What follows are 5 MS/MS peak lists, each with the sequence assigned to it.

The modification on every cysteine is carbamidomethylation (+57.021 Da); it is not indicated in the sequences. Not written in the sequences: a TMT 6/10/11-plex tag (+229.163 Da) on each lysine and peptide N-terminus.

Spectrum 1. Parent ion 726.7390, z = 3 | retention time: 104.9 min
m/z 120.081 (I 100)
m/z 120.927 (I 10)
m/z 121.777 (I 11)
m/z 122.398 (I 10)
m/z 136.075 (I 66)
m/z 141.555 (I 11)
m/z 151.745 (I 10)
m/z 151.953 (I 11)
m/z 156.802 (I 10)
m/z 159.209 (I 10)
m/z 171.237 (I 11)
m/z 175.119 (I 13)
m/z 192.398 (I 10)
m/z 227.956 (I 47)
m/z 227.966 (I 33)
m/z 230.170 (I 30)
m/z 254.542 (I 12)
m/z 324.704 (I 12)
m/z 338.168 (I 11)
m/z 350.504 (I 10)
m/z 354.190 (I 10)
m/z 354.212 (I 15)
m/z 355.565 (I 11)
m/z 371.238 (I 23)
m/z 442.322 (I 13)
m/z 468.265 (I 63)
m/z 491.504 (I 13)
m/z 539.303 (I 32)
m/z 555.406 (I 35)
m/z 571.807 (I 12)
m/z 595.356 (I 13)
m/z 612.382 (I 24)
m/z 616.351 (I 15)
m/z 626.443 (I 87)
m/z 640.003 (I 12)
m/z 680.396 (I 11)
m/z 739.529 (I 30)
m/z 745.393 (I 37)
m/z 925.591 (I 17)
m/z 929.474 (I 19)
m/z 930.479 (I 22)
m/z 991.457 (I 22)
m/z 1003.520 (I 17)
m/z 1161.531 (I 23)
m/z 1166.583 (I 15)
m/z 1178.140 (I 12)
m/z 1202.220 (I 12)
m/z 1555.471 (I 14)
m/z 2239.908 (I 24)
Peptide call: VLLAIADSYEFDQLPVR
Conf.: near certain
Molecular formula: C98[13C]4H161N22[15N]O29; From protein: Obelus (obe, Q9VF56); Residues: 1854-1870; Measured neutral mass: 2177.195 Da
Ions assigned:
m/z 120.081 (I 100) (imm. F)
m/z 120.927 (I 10) (unassigned)
m/z 121.777 (I 11) (unassigned)
m/z 122.398 (I 10) (unassigned)
m/z 136.075 (I 66) (imm. Y)
m/z 141.555 (I 11) (unassigned)
m/z 151.745 (I 10) (unassigned)
m/z 151.953 (I 11) (unassigned)
m/z 156.802 (I 10) (unassigned)
m/z 159.209 (I 10) (unassigned)
m/z 171.237 (I 11) (unassigned)
m/z 175.119 (I 13) (y1)
m/z 192.398 (I 10) (unassigned)
m/z 227.956 (I 47) (unassigned)
m/z 227.966 (I 33) (unassigned)
m/z 230.170 (I 30) (whole tag)
m/z 254.542 (I 12) (unassigned)
m/z 324.704 (I 12) (unassigned)
m/z 338.168 (I 11) (unassigned)
m/z 350.504 (I 10) (unassigned)
m/z 354.190 (I 10) (unassigned)
m/z 354.212 (I 15) (y3-NH3)
m/z 355.565 (I 11) (unassigned)
m/z 371.238 (I 23) (y3)
m/z 442.322 (I 13) (b2)
m/z 468.265 (I 63) (unassigned)
m/z 491.504 (I 13) (unassigned)
m/z 539.303 (I 32) (unassigned)
m/z 555.406 (I 35) (b3)
m/z 571.807 (I 12) (unassigned)
m/z 595.356 (I 13) (y5-NH3)
m/z 612.382 (I 24) (y5)
m/z 616.351 (I 15) (unassigned)
m/z 626.443 (I 87) (b4)
m/z 640.003 (I 12) (unassigned)
m/z 680.396 (I 11) (unassigned)
m/z 739.529 (I 30) (b5)
m/z 745.393 (I 37) (unassigned)
m/z 925.591 (I 17) (b7)
m/z 929.474 (I 19) (unassigned)
m/z 930.479 (I 22) (unassigned)
m/z 991.457 (I 22) (unassigned)
m/z 1003.520 (I 17) (y8)
m/z 1161.531 (I 23) (unassigned)
m/z 1166.583 (I 15) (y9)
m/z 1178.140 (I 12) (unassigned)
m/z 1202.220 (I 12) (unassigned)
m/z 1555.471 (I 14) (unassigned)
m/z 2239.908 (I 24) (unassigned)

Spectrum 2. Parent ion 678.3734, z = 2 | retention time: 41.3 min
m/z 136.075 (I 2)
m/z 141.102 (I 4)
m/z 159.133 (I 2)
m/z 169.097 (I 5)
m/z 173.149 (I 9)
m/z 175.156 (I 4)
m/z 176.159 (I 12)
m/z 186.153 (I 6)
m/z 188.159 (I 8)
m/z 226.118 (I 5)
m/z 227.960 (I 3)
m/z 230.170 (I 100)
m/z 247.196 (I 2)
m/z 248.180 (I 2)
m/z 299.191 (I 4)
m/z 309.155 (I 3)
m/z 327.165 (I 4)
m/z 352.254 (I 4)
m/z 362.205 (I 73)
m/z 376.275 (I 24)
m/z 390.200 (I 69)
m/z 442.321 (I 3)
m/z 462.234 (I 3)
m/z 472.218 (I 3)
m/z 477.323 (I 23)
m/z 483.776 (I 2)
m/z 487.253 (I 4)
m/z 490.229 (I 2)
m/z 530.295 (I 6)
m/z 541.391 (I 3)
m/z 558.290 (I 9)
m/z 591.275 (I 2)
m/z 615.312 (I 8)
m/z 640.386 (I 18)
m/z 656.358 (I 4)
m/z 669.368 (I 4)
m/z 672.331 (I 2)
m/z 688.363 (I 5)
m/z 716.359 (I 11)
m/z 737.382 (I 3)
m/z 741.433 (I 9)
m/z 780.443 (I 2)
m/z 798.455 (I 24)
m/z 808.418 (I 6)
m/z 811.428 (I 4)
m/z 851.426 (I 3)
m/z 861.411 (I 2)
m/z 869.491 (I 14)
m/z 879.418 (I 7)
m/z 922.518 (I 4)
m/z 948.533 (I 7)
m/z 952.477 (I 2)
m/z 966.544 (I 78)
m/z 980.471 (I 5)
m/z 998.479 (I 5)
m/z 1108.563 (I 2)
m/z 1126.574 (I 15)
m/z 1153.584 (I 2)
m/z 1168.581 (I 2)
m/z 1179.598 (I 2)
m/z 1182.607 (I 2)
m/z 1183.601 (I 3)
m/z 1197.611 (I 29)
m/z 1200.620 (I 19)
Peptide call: CPAGTYTK
Conf.: near certain
Molecular formula: C54[13C]8H100N12[15N]2O17S; From protein: Uninflatable, isoform C (uif, E1JHA6); Residues: 1892-1899; Measured neutral mass: 1354.732 Da
Ions assigned:
m/z 136.075 (I 2) (imm. Y)
m/z 141.102 (I 4) (int. PA-CO)
m/z 159.133 (I 2) (unassigned)
m/z 169.097 (I 5) (int. PA)
m/z 173.149 (I 9) (unassigned)
m/z 175.156 (I 4) (unassigned)
m/z 176.159 (I 12) (unassigned)
m/z 186.153 (I 6) (unassigned)
m/z 188.159 (I 8) (unassigned)
m/z 226.118 (I 5) (int. PAG)
m/z 227.960 (I 3) (unassigned)
m/z 230.170 (I 100) (whole tag)
m/z 247.196 (I 2) (unassigned)
m/z 248.180 (I 2) (unassigned)
m/z 299.191 (I 4) (unassigned)
m/z 309.155 (I 3) (unassigned)
m/z 327.165 (I 4) (int. PAGT)
m/z 352.254 (I 4) (unassigned)
m/z 362.205 (I 73) (a1)
m/z 376.275 (I 24) (y1)
m/z 390.200 (I 69) (b1)
m/z 442.321 (I 3) (unassigned)
m/z 462.234 (I 3) (unassigned)
m/z 472.218 (I 3) (unassigned)
m/z 477.323 (I 23) (y2)
m/z 483.776 (I 2) (y7++)
m/z 487.253 (I 4) (b2)
m/z 490.229 (I 2) (int. PAGTY)
m/z 530.295 (I 6) (a3)
m/z 541.391 (I 3) (unassigned)
m/z 558.290 (I 9) (b3)
m/z 591.275 (I 2) (int. PAGTYT)
m/z 615.312 (I 8) (b4)
m/z 640.386 (I 18) (y3)
m/z 656.358 (I 4) (unassigned)
m/z 669.368 (I 4) (precursor-H2O++)
m/z 672.331 (I 2) (unassigned)
m/z 688.363 (I 5) (a5)
m/z 716.359 (I 11) (b5)
m/z 737.382 (I 3) (unassigned)
m/z 741.433 (I 9) (y4)
m/z 780.443 (I 2) (y5-H2O)
m/z 798.455 (I 24) (y5)
m/z 808.418 (I 6) (unassigned)
m/z 811.428 (I 4) (unassigned)
m/z 851.426 (I 3) (a6)
m/z 861.411 (I 2) (b6-H2O)
m/z 869.491 (I 14) (y6)
m/z 879.418 (I 7) (b6)
m/z 922.518 (I 4) (unassigned)
m/z 948.533 (I 7) (y7-H2O)
m/z 952.477 (I 2) (a7)
m/z 966.544 (I 78) (y7)
m/z 980.471 (I 5) (b7)
m/z 998.479 (I 5) (unassigned)
m/z 1108.563 (I 2) (unassigned)
m/z 1126.574 (I 15) (unassigned)
m/z 1153.584 (I 2) (unassigned)
m/z 1168.581 (I 2) (unassigned)
m/z 1179.598 (I 2) (unassigned)
m/z 1182.607 (I 2) (unassigned)
m/z 1183.601 (I 3) (unassigned)
m/z 1197.611 (I 29) (unassigned)
m/z 1200.620 (I 19) (unassigned)

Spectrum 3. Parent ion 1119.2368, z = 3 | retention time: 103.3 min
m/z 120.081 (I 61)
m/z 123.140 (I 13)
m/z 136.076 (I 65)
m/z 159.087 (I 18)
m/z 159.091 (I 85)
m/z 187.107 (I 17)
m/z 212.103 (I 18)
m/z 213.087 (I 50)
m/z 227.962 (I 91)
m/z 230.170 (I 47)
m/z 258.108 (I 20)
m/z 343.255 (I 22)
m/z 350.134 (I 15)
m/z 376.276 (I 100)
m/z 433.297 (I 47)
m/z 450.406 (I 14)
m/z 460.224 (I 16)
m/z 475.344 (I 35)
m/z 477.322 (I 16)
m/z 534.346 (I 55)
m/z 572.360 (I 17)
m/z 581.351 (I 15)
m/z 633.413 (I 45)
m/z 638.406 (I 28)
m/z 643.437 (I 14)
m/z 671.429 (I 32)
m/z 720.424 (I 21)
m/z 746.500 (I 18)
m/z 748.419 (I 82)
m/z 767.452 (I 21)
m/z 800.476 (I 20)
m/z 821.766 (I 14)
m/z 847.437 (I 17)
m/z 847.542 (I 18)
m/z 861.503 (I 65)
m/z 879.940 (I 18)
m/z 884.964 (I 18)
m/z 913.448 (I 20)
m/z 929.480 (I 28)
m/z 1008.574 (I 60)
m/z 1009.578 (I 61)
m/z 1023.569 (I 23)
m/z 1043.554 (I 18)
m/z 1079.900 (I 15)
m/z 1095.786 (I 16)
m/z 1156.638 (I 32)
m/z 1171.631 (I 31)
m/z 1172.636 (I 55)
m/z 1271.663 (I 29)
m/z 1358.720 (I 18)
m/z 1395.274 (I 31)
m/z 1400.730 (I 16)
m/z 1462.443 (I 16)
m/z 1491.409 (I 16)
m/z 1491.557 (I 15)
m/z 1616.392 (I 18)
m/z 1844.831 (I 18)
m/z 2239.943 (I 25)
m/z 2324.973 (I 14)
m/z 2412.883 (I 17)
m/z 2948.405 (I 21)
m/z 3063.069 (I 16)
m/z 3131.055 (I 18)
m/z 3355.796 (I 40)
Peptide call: LNYQIFYWPDLSDYADVQQEYVK
Conf.: very likely
Molecular formula: C153[13C]8H229N31[15N]2O45; From protein: HECT and RLD domain containing E3 ubiquitin ligase 4, isoform C (Herc4, E8NHA2); Residues: 632-654; Measured neutral mass: 3354.689 Da
Ions assigned:
m/z 120.081 (I 61) (imm. F)
m/z 123.140 (I 13) (unassigned)
m/z 136.076 (I 65) (imm. Y)
m/z 159.087 (I 18) (unassigned)
m/z 159.091 (I 85) (imm. W)
m/z 187.107 (I 17) (unassigned)
m/z 212.103 (I 18) (unassigned)
m/z 213.087 (I 50) (unassigned)
m/z 227.962 (I 91) (unassigned)
m/z 230.170 (I 47) (whole tag)
m/z 258.108 (I 20) (unassigned)
m/z 343.255 (I 22) (b1)
m/z 350.134 (I 15) (int. DYA)
m/z 376.276 (I 100) (y1)
m/z 433.297 (I 47) (unassigned)
m/z 450.406 (I 14) (unassigned)
m/z 460.224 (I 16) (unassigned)
m/z 475.344 (I 35) (y2)
m/z 477.322 (I 16) (unassigned)
m/z 534.346 (I 55) (unassigned)
m/z 572.360 (I 17) (unassigned)
m/z 581.351 (I 15) (unassigned)
m/z 633.413 (I 45) (unassigned)
m/z 638.406 (I 28) (y3)
m/z 643.437 (I 14) (unassigned)
m/z 671.429 (I 32) (unassigned)
m/z 720.424 (I 21) (a4)
m/z 746.500 (I 18) (unassigned)
m/z 748.419 (I 82) (b4)
m/z 767.452 (I 21) (y4)
m/z 800.476 (I 20) (unassigned)
m/z 821.766 (I 14) (unassigned)
m/z 847.437 (I 17) (unassigned)
m/z 847.542 (I 18) (unassigned)
m/z 861.503 (I 65) (b5)
m/z 879.940 (I 18) (unassigned)
m/z 884.964 (I 18) (unassigned)
m/z 913.448 (I 20) (unassigned)
m/z 929.480 (I 28) (unassigned)
m/z 1008.574 (I 60) (b6)
m/z 1009.578 (I 61) (b6 isotope)
m/z 1023.569 (I 23) (y6)
m/z 1043.554 (I 18) (unassigned)
m/z 1079.900 (I 15) (unassigned)
m/z 1095.786 (I 16) (unassigned)
m/z 1156.638 (I 32) (unassigned)
m/z 1171.631 (I 31) (b7)
m/z 1172.636 (I 55) (unassigned)
m/z 1271.663 (I 29) (unassigned)
m/z 1358.720 (I 18) (unassigned)
m/z 1395.274 (I 31) (unassigned)
m/z 1400.730 (I 16) (unassigned)
m/z 1462.443 (I 16) (unassigned)
m/z 1491.409 (I 16) (unassigned)
m/z 1491.557 (I 15) (unassigned)
m/z 1616.392 (I 18) (unassigned)
m/z 1844.831 (I 18) (unassigned)
m/z 2239.943 (I 25) (unassigned)
m/z 2324.973 (I 14) (unassigned)
m/z 2412.883 (I 17) (unassigned)
m/z 2948.405 (I 21) (unassigned)
m/z 3063.069 (I 16) (unassigned)
m/z 3131.055 (I 18) (unassigned)
m/z 3355.796 (I 40) (unassigned)

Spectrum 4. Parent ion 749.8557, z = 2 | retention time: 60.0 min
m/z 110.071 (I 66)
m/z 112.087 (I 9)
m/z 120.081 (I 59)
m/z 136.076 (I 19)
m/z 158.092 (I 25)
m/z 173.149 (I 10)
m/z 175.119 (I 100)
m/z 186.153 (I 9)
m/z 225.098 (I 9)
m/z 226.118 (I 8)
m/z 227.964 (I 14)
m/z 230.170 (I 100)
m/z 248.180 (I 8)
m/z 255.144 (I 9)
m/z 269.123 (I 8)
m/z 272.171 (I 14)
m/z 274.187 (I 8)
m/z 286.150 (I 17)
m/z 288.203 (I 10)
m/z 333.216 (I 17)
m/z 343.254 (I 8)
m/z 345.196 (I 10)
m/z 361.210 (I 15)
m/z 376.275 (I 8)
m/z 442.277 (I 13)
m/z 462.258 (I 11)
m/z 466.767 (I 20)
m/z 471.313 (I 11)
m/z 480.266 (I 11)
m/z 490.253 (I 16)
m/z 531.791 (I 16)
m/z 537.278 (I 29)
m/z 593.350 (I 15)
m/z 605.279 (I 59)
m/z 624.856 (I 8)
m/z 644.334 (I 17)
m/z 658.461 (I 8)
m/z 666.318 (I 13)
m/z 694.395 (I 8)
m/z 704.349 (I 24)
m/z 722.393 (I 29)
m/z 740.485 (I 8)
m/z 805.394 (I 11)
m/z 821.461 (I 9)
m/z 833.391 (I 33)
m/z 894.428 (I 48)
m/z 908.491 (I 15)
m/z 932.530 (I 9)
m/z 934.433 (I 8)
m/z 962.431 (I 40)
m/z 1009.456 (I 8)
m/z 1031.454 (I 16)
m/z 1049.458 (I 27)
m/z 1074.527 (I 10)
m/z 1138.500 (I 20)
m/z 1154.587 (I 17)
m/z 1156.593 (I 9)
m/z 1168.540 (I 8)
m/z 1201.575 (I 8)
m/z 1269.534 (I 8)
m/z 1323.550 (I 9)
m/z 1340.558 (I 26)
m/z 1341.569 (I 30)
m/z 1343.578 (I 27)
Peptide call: MEDVEESFQR
Conf.: near certain
Molecular formula: C60[13C]4H100N15[15N]O23S; From protein: Pyruvate carboxylase (Pcb, Q0E9E2); Residues: 212-221; Measured neutral mass: 1497.697 Da
Ions assigned:
m/z 110.071 (I 66) (unassigned)
m/z 112.087 (I 9) (imm. R-NH3)
m/z 120.081 (I 59) (imm. F)
m/z 136.076 (I 19) (unassigned)
m/z 158.092 (I 25) (y1-NH3)
m/z 173.149 (I 10) (unassigned)
m/z 175.119 (I 100) (y1)
m/z 186.153 (I 9) (unassigned)
m/z 225.098 (I 9) (unassigned)
m/z 226.118 (I 8) (unassigned)
m/z 227.964 (I 14) (unassigned)
m/z 230.170 (I 100) (whole tag)
m/z 248.180 (I 8) (unassigned)
m/z 255.144 (I 9) (unassigned)
m/z 269.123 (I 8) (unassigned)
m/z 272.171 (I 14) (unassigned)
m/z 274.187 (I 8) (unassigned)
m/z 286.150 (I 17) (y2-NH3)
m/z 288.203 (I 10) (unassigned)
m/z 333.216 (I 17) (a1)
m/z 343.254 (I 8) (unassigned)
m/z 345.196 (I 10) (unassigned)
m/z 361.210 (I 15) (b1)
m/z 376.275 (I 8) (unassigned)
m/z 442.277 (I 13) (unassigned)
m/z 462.258 (I 11) (a2)
m/z 466.767 (I 20) (unassigned)
m/z 471.313 (I 11) (unassigned)
m/z 480.266 (I 11) (unassigned)
m/z 490.253 (I 16) (b2)
m/z 531.791 (I 16) (unassigned)
m/z 537.278 (I 29) (y4)
m/z 593.350 (I 15) (unassigned)
m/z 605.279 (I 59) (b3)
m/z 624.856 (I 8) (unassigned)
m/z 644.334 (I 17) (unassigned)
m/z 658.461 (I 8) (unassigned)
m/z 666.318 (I 13) (y5)
m/z 694.395 (I 8) (unassigned)
m/z 704.349 (I 24) (b4)
m/z 722.393 (I 29) (unassigned)
m/z 740.485 (I 8) (unassigned)
m/z 805.394 (I 11) (a5)
m/z 821.461 (I 9) (unassigned)
m/z 833.391 (I 33) (b5)
m/z 894.428 (I 48) (y7)
m/z 908.491 (I 15) (unassigned)
m/z 932.530 (I 9) (unassigned)
m/z 934.433 (I 8) (a6)
m/z 962.431 (I 40) (b6)
m/z 1009.456 (I 8) (y8)
m/z 1031.454 (I 16) (b7-H2O)
m/z 1049.458 (I 27) (b7)
m/z 1074.527 (I 10) (unassigned)
m/z 1138.500 (I 20) (y9)
m/z 1154.587 (I 17) (unassigned)
m/z 1156.593 (I 9) (unassigned)
m/z 1168.540 (I 8) (unassigned)
m/z 1201.575 (I 8) (unassigned)
m/z 1269.534 (I 8) (unassigned)
m/z 1323.550 (I 9) (unassigned)
m/z 1340.558 (I 26) (unassigned)
m/z 1341.569 (I 30) (unassigned)
m/z 1343.578 (I 27) (unassigned)

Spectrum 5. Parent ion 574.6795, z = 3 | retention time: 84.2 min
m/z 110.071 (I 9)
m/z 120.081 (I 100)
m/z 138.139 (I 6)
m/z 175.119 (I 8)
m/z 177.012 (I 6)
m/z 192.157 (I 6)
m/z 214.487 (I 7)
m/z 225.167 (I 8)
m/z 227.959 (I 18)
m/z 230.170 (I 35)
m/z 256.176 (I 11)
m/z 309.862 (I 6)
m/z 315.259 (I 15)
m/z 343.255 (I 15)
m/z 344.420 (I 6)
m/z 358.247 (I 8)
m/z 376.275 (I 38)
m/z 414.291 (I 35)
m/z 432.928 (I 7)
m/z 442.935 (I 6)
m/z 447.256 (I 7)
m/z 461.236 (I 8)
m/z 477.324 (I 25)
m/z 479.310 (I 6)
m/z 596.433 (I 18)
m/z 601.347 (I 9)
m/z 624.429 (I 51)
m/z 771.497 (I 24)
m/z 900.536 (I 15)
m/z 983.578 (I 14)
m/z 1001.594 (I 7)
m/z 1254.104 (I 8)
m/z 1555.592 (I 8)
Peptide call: IAPIFETFPTK
Conf.: near certain
Molecular formula: C78[13C]8H134N14[15N]2O20; From protein: Thioredoxin-like protein TXL (Txl, Q7KMR7); Residues: 39-49; Measured neutral mass: 1721.017 Da
Ions assigned:
m/z 110.071 (I 9) (unassigned)
m/z 120.081 (I 100) (imm. F)
m/z 138.139 (I 6) (unassigned)
m/z 175.119 (I 8) (unassigned)
m/z 177.012 (I 6) (unassigned)
m/z 192.157 (I 6) (unassigned)
m/z 214.487 (I 7) (unassigned)
m/z 225.167 (I 8) (unassigned)
m/z 227.959 (I 18) (unassigned)
m/z 230.170 (I 35) (whole tag)
m/z 256.176 (I 11) (unassigned)
m/z 309.862 (I 6) (unassigned)
m/z 315.259 (I 15) (a1)
m/z 343.255 (I 15) (b1)
m/z 344.420 (I 6) (unassigned)
m/z 358.247 (I 8) (unassigned)
m/z 376.275 (I 38) (y1)
m/z 414.291 (I 35) (b2)
m/z 432.928 (I 7) (unassigned)
m/z 442.935 (I 6) (unassigned)
m/z 447.256 (I 7) (unassigned)
m/z 461.236 (I 8) (unassigned)
m/z 477.324 (I 25) (y2)
m/z 479.310 (I 6) (unassigned)
m/z 596.433 (I 18) (a4)
m/z 601.347 (I 9) (unassigned)
m/z 624.429 (I 51) (b4)
m/z 771.497 (I 24) (b5)
m/z 900.536 (I 15) (b6)
m/z 983.578 (I 14) (b7-H2O)
m/z 1001.594 (I 7) (b7)
m/z 1254.104 (I 8) (unassigned)
m/z 1555.592 (I 8) (unassigned)

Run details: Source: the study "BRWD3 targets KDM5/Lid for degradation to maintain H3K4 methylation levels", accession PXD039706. The sample was sourced from Drosophila melanogaster. Recorded for this sample: material: embryos; time: 18-24 h after egg laying; extract: anti-HA immunoprecipitation; mixed conditions: BRWD3-HA IP and Oregon-R control IP, 3 replicates each. Protease used: trypsin. Instrument used: Orbitrap Fusion. Fragmentation used: HCD.